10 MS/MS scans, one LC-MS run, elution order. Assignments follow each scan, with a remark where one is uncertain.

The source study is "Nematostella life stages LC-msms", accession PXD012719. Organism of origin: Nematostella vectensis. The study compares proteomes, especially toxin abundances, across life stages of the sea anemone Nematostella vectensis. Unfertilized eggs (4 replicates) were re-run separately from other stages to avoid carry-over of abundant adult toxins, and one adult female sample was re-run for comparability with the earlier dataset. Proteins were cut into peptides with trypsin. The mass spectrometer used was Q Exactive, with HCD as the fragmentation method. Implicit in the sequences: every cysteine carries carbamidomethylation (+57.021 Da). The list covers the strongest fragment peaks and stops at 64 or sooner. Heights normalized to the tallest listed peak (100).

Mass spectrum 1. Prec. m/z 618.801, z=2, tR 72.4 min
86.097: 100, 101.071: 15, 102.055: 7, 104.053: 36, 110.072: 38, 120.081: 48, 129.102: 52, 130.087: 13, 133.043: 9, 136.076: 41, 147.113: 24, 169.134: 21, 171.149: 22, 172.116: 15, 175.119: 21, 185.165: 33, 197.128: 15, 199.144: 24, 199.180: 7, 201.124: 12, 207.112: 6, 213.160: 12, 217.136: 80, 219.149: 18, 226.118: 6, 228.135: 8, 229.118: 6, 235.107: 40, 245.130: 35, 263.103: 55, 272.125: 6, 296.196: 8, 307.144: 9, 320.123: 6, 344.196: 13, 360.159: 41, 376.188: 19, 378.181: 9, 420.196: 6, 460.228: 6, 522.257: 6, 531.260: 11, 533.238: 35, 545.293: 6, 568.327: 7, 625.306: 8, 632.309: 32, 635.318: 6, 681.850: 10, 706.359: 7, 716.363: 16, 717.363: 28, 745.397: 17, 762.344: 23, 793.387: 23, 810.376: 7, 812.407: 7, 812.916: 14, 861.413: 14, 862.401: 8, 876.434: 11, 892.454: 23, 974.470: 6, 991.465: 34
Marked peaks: 86.097 = imm(L/I), 104.053 = imm(M), 175.119 = y1, 217.136 = a2, 245.130 = b2, 360.159 = b3, 460.228 = y4, 531.260 = y5, 632.309 = y6, 745.397 = y7, 876.434 = y8, 991.465 = y9
Best hit: MIDMLTANNGR picked at isotope +1 - 95%
Calculated mass: 1234.5798 Da | Protein: Probable ATP-dependent RNA helicase DDX46 (NEMVEDRAFT_v1g164776, A7S034) | Residues the ladder does not order: M1-I2, N8-G10
Further peaks fit a co-eluting peptide: DFLVTQPECK (2+, m/z 618.80): 147.113 = y1, 263.103 = b2, 307.144 = y2, 376.188 = b3, 533.238 = y4, 762.344 = y6, 861.413 = y7

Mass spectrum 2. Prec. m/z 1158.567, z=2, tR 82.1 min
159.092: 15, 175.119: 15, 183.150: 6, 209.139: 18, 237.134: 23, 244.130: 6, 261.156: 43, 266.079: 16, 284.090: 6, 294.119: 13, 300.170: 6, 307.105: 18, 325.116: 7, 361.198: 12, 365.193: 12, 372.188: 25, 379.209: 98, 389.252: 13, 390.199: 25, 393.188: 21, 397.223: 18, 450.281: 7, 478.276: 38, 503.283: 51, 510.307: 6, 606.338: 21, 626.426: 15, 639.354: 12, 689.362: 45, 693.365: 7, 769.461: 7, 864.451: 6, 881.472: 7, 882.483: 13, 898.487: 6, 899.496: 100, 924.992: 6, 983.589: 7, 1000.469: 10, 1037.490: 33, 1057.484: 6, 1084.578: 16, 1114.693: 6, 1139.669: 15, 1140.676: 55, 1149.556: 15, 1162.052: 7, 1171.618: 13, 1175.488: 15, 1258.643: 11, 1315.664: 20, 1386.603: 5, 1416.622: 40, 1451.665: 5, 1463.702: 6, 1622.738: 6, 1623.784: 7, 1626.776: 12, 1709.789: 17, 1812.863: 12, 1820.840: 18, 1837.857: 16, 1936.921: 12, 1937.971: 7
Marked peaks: 159.092 = imm(W), 209.139 = HV-CO internal, 237.134 = HV internal, 244.130 = y2-NH3, 261.156 = y2, 300.170 = LW internal, 361.198 = b3-H2O, 365.193 = QHV internal, 372.188 = y3-H2O, 379.209 = b3, 390.199 = y3, 397.223 = PLW internal, 450.281 = a4, 478.276 = b4, 503.283 = y4, 510.307 = PLWL internal, 606.338 = b5, 639.354 = PLWLE internal, 689.362 = y5, 693.365 = b6, 882.483 = y7-NH3, 899.496 = y7, 1000.469 = b8, 1037.490 = y18²⁺, 1057.484 = b9, 1084.578 = y9, 1149.556 = parent-NH3²⁺, 1171.618 = y10, 1258.643 = y11, 1315.664 = y12, 1416.622 = b13, 1626.776 = b15, 1709.789 = y15, 1812.863 = b16, 1820.840 = y16-NH3, 1837.857 = y16, 1936.921 = y17
Best hit: IQHVQSCFGSSGQPLWLENK picked at isotope +1 - 99%
Calculated mass: 2314.1165 Da | Protein: Pleckstrin homology domain-containing family F member 2 (NEMVEDRAFT_v1g229912, A7SCW3) | Residues the ladder does not order: I1-Q2, C7-F8, G12-Q13, P14-L15, N19-K20

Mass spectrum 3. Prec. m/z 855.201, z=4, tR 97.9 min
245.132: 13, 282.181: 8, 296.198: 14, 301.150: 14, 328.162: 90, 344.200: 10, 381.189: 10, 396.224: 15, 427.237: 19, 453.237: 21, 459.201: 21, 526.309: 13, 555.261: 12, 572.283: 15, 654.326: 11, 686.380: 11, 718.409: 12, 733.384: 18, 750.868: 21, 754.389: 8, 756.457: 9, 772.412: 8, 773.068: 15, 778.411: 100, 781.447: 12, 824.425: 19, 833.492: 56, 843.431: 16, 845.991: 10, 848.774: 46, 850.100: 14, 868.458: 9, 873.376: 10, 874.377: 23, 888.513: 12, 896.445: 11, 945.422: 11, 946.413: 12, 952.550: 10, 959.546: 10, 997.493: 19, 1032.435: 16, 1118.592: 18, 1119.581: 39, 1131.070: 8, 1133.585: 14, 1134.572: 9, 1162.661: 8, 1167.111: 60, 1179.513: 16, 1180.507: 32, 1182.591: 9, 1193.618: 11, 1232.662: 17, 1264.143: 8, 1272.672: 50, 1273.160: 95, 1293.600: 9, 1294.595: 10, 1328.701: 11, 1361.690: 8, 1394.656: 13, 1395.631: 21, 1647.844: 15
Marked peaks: 245.132 = ML internal, 328.162 = b3, 344.200 = VML internal, 459.201 = b4, 555.261 = b5-NH3, 572.283 = b5, 654.326 = b6-NH3, 754.389 = b7-H2O, 772.412 = b7, 778.411 = y21³⁺, 824.425 = y15²⁺, 833.492 = y7, 848.774 = y23³⁺, 1118.592 = y20²⁺, 1162.661 = y10, 1167.111 = y21²⁺, 1264.143 = y23-NH3²⁺, 1272.672 = y23²⁺, 1647.844 = y15
Best hit: NNVMLVTVPNPPLYSKPSEGDNSKPATYLIR picked at isotope +3 - 85%
Calculated mass: 3413.7653 Da | Protein: RanBD1 domain-containing protein (NEMVEDRAFT_v1g237429, A7SQ74) | Residues the ladder does not order: N1-V3, V6-T7, P9-N10, P12-K16, P17-D21, N22-K24, P25-R31

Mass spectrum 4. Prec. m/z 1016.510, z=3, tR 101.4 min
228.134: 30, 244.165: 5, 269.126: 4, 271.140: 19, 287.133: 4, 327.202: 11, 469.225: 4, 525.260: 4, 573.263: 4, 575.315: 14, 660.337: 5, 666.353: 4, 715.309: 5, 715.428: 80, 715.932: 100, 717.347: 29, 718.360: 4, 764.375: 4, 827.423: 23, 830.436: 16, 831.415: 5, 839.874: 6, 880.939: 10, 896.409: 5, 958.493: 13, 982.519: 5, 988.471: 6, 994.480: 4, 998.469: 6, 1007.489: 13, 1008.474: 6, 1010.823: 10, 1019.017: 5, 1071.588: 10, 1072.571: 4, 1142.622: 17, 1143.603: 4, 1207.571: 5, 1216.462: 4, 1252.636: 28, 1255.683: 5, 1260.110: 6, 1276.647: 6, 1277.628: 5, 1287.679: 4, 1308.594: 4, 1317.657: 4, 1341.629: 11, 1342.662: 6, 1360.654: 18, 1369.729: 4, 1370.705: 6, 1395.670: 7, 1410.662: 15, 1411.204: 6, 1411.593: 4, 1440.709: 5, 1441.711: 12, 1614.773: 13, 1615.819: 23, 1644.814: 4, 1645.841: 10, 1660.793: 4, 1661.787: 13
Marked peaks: 228.134 = b2, 327.202 = b3, 469.225 = EPIE internal, 525.260 = b5-H2O, 660.337 = y6, 717.347 = y7, 830.436 = y8, 839.874 = b14²⁺, 896.409 = b15²⁺, 958.493 = y9, 988.471 = b17²⁺, 994.480 = b9-NH3, 1071.588 = y10, 1142.622 = y11, 1252.636 = y22²⁺, 1255.683 = y12, 1360.654 = y24²⁺
Best hit: NIVSEPIEEHDDYHILALQLGPTEASR picked at isotope +1 - 90%
Calculated mass: 3045.5043 Da | Residues the ladder does not order: N1-I2, S4-E5, P6-H14, P22-R27

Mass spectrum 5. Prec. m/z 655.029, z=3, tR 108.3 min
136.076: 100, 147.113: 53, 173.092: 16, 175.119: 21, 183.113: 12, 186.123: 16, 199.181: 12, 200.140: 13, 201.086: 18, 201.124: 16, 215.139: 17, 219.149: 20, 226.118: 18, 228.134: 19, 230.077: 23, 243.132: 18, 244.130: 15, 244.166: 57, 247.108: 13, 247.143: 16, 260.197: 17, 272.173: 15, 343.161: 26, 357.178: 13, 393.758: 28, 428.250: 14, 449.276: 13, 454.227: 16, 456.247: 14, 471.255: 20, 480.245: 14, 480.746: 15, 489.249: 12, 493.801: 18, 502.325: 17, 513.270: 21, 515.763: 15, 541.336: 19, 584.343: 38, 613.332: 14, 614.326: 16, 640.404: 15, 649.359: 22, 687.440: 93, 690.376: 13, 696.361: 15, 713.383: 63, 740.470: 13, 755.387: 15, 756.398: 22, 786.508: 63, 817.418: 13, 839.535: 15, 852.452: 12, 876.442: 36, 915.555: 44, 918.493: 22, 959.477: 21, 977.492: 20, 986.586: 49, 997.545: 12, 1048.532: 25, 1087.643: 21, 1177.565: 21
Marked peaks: no ion series assigned
Best hit: unidentified

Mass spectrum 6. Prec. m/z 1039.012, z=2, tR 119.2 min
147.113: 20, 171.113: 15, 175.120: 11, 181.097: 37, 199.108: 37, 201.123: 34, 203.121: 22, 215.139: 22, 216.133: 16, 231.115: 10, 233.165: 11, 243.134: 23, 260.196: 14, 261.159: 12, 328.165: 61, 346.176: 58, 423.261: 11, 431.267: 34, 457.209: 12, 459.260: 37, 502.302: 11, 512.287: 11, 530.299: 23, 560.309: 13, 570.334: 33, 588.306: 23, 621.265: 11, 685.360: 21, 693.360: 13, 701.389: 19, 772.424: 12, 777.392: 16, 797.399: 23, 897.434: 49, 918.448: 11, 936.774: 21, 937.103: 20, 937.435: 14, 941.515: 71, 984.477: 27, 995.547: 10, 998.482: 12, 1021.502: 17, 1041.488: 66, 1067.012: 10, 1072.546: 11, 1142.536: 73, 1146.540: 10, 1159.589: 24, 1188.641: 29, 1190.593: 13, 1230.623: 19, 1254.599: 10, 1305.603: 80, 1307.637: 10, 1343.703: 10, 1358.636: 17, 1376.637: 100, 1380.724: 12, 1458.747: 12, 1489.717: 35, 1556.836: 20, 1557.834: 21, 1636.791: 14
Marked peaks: 147.113 = y1, 260.196 = y2, 423.261 = y3, 560.309 = a5, 570.334 = y4, 588.306 = b5, 685.360 = y5, 701.389 = b6, 772.424 = b7, 897.434 = y7, 984.477 = y8, 1041.488 = y9, 1142.536 = y10, 1305.603 = y11, 1358.636 = y12-H2O, 1376.637 = y12, 1489.717 = y13, 1636.791 = y14
Best hit: LE(me)PSFIAYTGSPDDFYIK - 40%

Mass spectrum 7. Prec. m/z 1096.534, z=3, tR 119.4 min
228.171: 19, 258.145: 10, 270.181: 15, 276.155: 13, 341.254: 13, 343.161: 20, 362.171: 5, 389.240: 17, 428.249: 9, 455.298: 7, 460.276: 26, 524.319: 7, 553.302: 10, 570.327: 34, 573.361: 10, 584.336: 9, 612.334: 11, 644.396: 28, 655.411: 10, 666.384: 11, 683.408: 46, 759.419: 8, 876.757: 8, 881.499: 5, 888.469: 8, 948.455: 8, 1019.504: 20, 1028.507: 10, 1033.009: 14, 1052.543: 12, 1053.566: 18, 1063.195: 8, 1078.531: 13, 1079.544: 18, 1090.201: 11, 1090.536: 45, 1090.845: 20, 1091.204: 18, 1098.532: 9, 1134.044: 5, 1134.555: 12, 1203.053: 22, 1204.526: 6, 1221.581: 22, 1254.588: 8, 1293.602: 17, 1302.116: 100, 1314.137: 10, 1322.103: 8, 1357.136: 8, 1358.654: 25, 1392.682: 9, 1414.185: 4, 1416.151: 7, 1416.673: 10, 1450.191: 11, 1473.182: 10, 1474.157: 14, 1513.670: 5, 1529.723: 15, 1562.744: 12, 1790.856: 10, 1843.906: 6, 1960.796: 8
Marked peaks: 228.171 = b2, 258.145 = y2-H2O, 276.155 = y2, 341.254 = b3, 343.161 = LND internal, 389.240 = y3, 455.298 = b4, 460.276 = y4, 553.302 = b5-NH3, 570.327 = b5, 573.361 = y5, 644.396 = y6, 655.411 = a6, 666.384 = b6-NH3, 683.408 = b6, 759.419 = y7, 881.499 = b8, 888.469 = y8, 1019.504 = y9, 1033.009 = b18²⁺, 1090.201 = parent-NH3³⁺, 1090.536 = y10, 1098.532 = b19²⁺, 1134.044 = b20²⁺, 1134.555 = b20²⁺+i, 1203.053 = y21²⁺, 1221.581 = y11, 1293.602 = y23-NH3²⁺, 1302.116 = y23²⁺, 1357.136 = b24²⁺, 1358.654 = y24²⁺, 1392.682 = b12-NH3, 1416.151 = y25²⁺, 1473.182 = y26²⁺, 1529.723 = y27²⁺, 1562.744 = y15
Best hit: VKLNDIPTPCRDQWGNGLMAMEDALALEK picked at isotope +2 - 90%
Calculated mass: 3284.5992 Da | Protein: Ferritin (NEMVEDRAFT_v1g123261, A7SM22) | Residues the ladder does not order: V1-K2, P7-T8, P9-W14, G15-L18, E28-K29

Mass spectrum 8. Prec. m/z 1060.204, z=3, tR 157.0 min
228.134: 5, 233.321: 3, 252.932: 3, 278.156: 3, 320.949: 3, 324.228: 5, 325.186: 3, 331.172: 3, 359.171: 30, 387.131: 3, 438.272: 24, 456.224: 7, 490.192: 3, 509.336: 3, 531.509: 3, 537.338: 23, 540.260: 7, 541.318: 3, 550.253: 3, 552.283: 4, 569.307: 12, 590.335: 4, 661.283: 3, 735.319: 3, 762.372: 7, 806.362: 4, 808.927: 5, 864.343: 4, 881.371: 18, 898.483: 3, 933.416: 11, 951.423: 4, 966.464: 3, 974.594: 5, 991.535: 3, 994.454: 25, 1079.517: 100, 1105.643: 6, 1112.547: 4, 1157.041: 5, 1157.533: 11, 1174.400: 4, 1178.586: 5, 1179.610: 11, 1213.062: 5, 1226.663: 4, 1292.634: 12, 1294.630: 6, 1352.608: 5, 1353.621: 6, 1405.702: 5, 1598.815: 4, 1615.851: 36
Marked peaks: 228.134 = IN internal, 324.228 = IPI internal, 325.186 = NPI internal, 359.171 = PFN internal, 438.272 = PIIN internal, 456.224 = PFNP internal, 490.192 = PGYGD internal, 537.338 = PIINV internal, 540.260 = y10²⁺, 550.253 = b5, 569.307 = PFNPI internal, 590.335 = y5, 661.283 = b6-H2O, 762.372 = y7, 881.371 = b8, 966.464 = a9, 994.454 = b9, 1079.517 = y10, 1178.586 = y11, 1292.634 = y12, 1352.608 = b12, 1353.621 = b12+i, 1405.702 = y13, 1598.815 = y15-NH3, 1615.851 = y15
Best hit: YGITDEMALPFNPIPIINVPGYGDLCAVK picked at isotope +1 - 85%
Calculated mass: 3176.5926 Da | Protein: leucine--tRNA ligase (NEMVEDRAFT_v1g107058, A7S766) | Residues the ladder does not order: Y1-D5, E6-A8, P10-N12, P13-I14, P15-I16, P20-Y22, G23-D24, L25-K29

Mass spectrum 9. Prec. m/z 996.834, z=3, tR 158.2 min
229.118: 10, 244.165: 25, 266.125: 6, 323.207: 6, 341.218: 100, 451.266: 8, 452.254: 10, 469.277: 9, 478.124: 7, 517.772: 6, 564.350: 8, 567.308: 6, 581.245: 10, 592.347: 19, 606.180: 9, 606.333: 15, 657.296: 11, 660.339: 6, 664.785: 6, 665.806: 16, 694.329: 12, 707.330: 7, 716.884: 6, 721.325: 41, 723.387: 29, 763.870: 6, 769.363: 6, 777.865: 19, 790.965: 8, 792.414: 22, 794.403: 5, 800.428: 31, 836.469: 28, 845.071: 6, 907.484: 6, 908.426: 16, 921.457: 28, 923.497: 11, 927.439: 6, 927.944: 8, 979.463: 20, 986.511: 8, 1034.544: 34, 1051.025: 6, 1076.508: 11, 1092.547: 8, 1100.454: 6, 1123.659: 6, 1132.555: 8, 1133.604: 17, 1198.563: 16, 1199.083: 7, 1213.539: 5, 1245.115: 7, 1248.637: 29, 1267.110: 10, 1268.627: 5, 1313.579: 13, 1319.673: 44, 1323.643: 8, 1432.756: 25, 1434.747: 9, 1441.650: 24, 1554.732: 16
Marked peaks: 229.118 = b2, 244.165 = y2, 266.125 = HQ internal, 323.207 = y3-H2O, 341.218 = y3, 451.266 = y4-H2O, 452.254 = y4-NH3, 469.277 = y4, 478.124 = SCDD internal, 517.772 = y8²⁺, 564.350 = a5, 567.308 = y9²⁺, 581.245 = EWHQ internal, 592.347 = b5, 606.333 = y5, 657.296 = b11²⁺, 660.339 = y11²⁺, 716.884 = y12²⁺, 721.325 = b12²⁺, 723.387 = b6, 769.363 = b13-NH3²⁺, 777.865 = b13²⁺, 792.414 = y6, 836.469 = b7, 921.457 = y7, 923.497 = b8, 927.439 = b16²⁺, 927.944 = b16²⁺+i, 1034.544 = y8, 1132.555 = y19²⁺, 1133.604 = y9, 1198.563 = b10, 1248.637 = y10, 1313.579 = b11, 1319.673 = y11, 1323.643 = b22²⁺, 1432.756 = y12, 1441.650 = b12, 1554.732 = b13
Best hit: IDILHMLSCDDQLLADVLEWHQPPK picked at isotope +2 - 99%
Calculated mass: 2985.4728 Da | Protein: NACHT domain-containing protein (NEMVEDRAFT_v1g94204, A7RUS0) | Residues the ladder does not order: I1-D2, I3-H5, C9-D10, P24-K25

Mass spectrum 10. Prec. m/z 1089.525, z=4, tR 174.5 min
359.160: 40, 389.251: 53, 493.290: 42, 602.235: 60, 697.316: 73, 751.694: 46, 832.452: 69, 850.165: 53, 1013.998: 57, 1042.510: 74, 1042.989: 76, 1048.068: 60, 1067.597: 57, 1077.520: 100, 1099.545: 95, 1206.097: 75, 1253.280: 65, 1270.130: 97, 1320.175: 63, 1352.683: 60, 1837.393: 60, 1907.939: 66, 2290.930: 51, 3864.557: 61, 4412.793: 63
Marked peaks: 359.160 = b4, 389.251 = y3, 602.235 = b6, 832.452 = y7, 1042.510 = y17²⁺, 1077.520 = y9, 1206.097 = y20²⁺, 1270.130 = y21²⁺, 1352.683 = y11
Best hit: SGDVENPEN(deam)LQDLTGFVQTLLTQMQDKFQNMSDQIITR - 20%; SGDVENPENLQDLTGFVQTLLTQMQDKFQNMSDQIITR picked at isotope +1 - 10%; SGDVENPENLQDLTGFVQTLLTQ(deam)MQDKFQNMSDQIITR - 10%; SGDVENPENLQDLTGFVQTLLTQMQ(deam)DKFQNMSDQIITR - 5%